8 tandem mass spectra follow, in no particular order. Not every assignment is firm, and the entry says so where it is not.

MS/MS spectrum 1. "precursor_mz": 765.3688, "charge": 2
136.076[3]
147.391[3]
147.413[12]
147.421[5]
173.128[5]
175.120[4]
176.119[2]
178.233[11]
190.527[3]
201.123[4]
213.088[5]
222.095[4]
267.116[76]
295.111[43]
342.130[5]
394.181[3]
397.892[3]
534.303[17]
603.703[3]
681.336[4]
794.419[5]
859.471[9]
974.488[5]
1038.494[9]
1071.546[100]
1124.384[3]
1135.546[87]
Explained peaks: 175.120 (y1 +R), 534.303 (y4 +PVY), 681.336 (y5 +M(+15.99)), 794.419 (y6 +I), 1038.494 (y8 +DE), 1135.546 (y9 +P), 295.111 (b2 +MY), 394.181 (b3 +V), 859.471 (y7-CH4SO), 974.488 (y8-CH4SO), 1071.546 (y9-CH4SO), 267.116 (a2), 213.088 (int PD), 342.130 (int PDE), 136.076 (imm(Y))
Hits:
- MYVPDEIM(+15.99)PVYR at M+1 (prob. 90%)
Share of listed intensity explained: 87%

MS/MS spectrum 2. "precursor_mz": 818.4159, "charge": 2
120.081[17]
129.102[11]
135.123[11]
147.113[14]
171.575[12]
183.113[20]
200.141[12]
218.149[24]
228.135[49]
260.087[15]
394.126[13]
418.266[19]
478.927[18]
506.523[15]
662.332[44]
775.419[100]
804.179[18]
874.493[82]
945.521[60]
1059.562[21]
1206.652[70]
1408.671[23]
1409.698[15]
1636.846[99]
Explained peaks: 147.113 (y1 +K), 218.149 (y2 +A), 418.266 (y4 +TV), 662.332 (y6 +ED), 775.419 (y7 +L), 874.493 (y8 +V), 945.521 (y9 +A), 1059.562 (y10 +N), 1206.652 (y11 +F), 1408.671 (y13 +N(+0.98)S), 228.135 (b2 +IN), 129.102 (y1-H2O), 200.141 (a2), 120.081 (imm(F))
Hits:
- INN(+0.98)SFNAVLEDTVAK (prob. 85%)
Share of listed intensity explained: 70%

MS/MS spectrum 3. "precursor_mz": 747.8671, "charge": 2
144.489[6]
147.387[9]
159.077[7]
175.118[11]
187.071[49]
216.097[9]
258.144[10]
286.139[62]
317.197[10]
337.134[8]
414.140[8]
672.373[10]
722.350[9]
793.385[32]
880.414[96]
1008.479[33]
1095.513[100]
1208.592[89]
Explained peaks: 175.118 (y1 +R), 317.197 (y3 +AA), 722.350 (y6 +EFE), 793.385 (y7 +A), 880.414 (y8 +S), 1008.479 (y9 +Q), 1095.513 (y10 +S), 1208.592 (y11 +L), 187.071 (b2 +DA), 286.139 (b3 +V), 159.077 (a2), 258.144 (a3), 216.097 (int SQ)
Hits:
- DAVLSQSAEFEAAR at M+1 (prob. 99%)
Share of listed intensity explained: 93%

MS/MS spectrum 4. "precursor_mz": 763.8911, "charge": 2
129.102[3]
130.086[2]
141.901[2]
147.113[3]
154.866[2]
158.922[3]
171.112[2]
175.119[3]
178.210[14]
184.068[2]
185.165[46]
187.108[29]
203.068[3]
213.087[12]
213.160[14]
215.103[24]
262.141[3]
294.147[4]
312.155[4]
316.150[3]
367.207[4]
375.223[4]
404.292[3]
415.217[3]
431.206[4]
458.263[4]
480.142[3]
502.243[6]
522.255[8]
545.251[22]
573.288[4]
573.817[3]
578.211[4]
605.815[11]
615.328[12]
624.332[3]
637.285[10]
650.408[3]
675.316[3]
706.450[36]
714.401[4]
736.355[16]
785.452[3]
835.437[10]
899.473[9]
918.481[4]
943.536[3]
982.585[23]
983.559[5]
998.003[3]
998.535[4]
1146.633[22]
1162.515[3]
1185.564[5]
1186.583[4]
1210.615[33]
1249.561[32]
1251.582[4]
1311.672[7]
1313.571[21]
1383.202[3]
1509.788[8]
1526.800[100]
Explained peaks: 147.113 (y1 +K), 294.147 (y2 +M(+15.99)), 431.206 (y3 +H), 502.243 (y4 +A), 615.328 (y5 +L), 714.401 (y6 +V), 899.473 (y8 +NA), 998.535 (y9 +V), 1210.615 (y11 +PD), 605.815 (y11++), 1311.672 (y12 +T), 215.103 (b2 +DV), 316.150 (b3 +T), 129.102 (y1-H2O), 130.086 (y1-NH3), 367.207 (y3-CH4SO), 573.817 (y11-CH4SO++), 187.108 (a2), 312.155 (int PDV)
Hits:
- DVTPDVNAVLAHM(+15.99)K at M+1 (prob. 99%)
Share of listed intensity explained: 26%

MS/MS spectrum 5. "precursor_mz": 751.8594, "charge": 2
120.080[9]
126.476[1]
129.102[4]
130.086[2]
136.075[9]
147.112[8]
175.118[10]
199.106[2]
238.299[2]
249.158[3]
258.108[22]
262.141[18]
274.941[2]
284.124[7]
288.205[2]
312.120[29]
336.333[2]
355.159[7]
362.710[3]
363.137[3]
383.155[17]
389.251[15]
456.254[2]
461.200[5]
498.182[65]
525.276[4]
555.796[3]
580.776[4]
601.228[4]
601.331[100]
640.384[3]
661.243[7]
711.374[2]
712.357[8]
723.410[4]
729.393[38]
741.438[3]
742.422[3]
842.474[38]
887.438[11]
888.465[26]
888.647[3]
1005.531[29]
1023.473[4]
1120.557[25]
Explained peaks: 175.118 (y1 +R), 288.205 (y2 +I), 389.251 (y3 +T), 601.331 (y5 +PD), 729.393 (y6 +Q), 842.474 (y7 +L), 1005.531 (y8 +Y), 1120.557 (y9 +D), 312.120 (b3 +(-18.01)-EEA), 383.155 (b4 +A), 498.182 (b5 +D), 661.243 (b6 +Y), 711.374 (y6-H2O), 712.357 (y6-NH3), 284.124 (a3), 355.159 (a4), 258.108 (int AAD), 136.075 (imm(Y))
Hits:
- (-18.01)-EEAADYLQPDTIR (prob. 75%)

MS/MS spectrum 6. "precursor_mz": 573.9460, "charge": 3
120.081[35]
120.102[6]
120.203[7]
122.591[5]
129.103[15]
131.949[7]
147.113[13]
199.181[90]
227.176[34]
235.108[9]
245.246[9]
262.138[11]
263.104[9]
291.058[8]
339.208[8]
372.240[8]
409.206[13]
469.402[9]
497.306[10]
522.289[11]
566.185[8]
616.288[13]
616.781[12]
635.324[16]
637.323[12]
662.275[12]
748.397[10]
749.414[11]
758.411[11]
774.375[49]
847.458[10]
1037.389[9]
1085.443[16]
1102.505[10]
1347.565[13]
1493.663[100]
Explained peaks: 147.113 (y1 +K), 262.138 (y2 +D), 409.206 (y3 +F), 522.289 (y4 +I), 637.323 (y5 +D), 774.375 (y6 +H), 1102.505 (y9 +N(+0.98)NV), 616.288 (y10++ +E), 1493.663 (y12 +FD), 227.176 (b2 +II), 129.103 (y1-H2O), 199.181 (a2), 235.108 (int FD-CO), 263.104 (int FD), 120.081 (imm(F))
Hits:
- IIFDEN(+0.98)NVHDIFDK (prob. 90%)
- LIFDEN(+0.98)NVHDIFDK (prob. 5%)
These differ only by I and L, which have the same mass.
Share of listed intensity explained: 68%

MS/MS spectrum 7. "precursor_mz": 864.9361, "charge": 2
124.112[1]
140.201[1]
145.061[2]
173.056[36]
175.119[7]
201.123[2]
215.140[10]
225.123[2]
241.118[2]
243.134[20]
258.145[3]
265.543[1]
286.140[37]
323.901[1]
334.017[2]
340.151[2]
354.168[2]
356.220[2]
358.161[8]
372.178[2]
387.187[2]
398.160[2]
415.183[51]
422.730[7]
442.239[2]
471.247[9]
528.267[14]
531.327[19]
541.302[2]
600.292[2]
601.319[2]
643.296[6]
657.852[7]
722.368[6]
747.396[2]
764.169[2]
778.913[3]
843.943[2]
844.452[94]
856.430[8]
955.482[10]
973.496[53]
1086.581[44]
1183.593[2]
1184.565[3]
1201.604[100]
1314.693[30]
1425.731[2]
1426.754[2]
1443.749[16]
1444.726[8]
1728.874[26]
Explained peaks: 175.119 (y1 +R), 531.327 (y4 +KVE), 747.396 (y6 +TD), 844.452 (y7 +P), 422.730 (y7++), 973.496 (y8 +E), 1086.581 (y9 +I), 1201.604 (y10 +D), 1314.693 (y11 +I), 657.852 (y11++), 1443.749 (y12 +E), 722.368 (y12++), 778.913 (y13++ +I), 173.056 (b1 +(+43.01)-E), 286.140 (b2 +I), 415.183 (b3 +E), 528.267 (b4 +I), 643.296 (b5 +D), 955.482 (y8-H2O), 1183.593 (y10-H2O), 145.061 (a1), 258.145 (a2), 387.187 (a3), 856.430 (precursor-NH3++), 1728.874 (precursor), 215.140 (int IE-CO), 225.123 (int IE-H2O), 243.134 (int IE), 340.151 (int EID-H2O), 356.220 (int IEI), 358.161 (int EID), 471.247 (int IEID), 541.302 (int PTDKV)
Hits:
- (+43.01)-EIEIDIEPTDKVER (prob. 90%)
Share of listed intensity explained: 94%

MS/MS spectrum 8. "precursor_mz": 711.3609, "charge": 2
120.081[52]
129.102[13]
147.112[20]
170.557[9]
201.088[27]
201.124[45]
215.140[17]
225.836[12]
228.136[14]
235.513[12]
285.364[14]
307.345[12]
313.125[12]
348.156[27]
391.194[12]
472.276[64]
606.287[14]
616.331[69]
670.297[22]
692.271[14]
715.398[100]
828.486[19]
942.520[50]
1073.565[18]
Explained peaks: 147.112 (y1 +K), 472.276 (y4 +PID), 616.331 (y6 +GS), 715.398 (y7 +V), 828.486 (y8 +I), 942.520 (y9 +N), 1073.565 (y10 +M), 201.088 (b2 +EA), 348.156 (b3 +F), 129.102 (y1-H2O), 228.136 (int NI), 120.081 (imm(F))
Hits:
- EAFMNIVGSPIDK at M+1 (prob. 99%)
Share of listed intensity explained: 71%

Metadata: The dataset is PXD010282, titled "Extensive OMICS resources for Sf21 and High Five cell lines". Species in the dataset: Spodoptera frugiperda and Trichoplusia ni. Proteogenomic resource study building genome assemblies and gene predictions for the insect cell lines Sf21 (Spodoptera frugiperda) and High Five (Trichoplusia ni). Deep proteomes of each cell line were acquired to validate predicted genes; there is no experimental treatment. Peptides were generated by digestion with trypsin. The software merged each recognised isotope cluster into one peak at charge 1.